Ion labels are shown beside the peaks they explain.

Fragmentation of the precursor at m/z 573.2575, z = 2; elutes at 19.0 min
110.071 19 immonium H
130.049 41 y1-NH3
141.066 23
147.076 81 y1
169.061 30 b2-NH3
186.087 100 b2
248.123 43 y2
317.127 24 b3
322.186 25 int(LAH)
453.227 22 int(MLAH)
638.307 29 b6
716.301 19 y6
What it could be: {"ANMLAHMETQ": "99%"}
Molecular formula: C46H76N14O16S2
Theoretical neutral mass: 1144.5005 Da
Mass error: -0.1 ppm
Explained intensity: 95%
Bond coverage: 6 of 9
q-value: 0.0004
Source protein: Periplasmic chaperone Spy (spy, Q8XDZ4)
Organism: Escherichia coli
Termini: one end was not made by the enzyme

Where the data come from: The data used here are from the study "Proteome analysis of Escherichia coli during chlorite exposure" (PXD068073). The specimen is from Escherichia coli. The protease here was trypsin. The instrument in this experiment was Orbitrap Astral.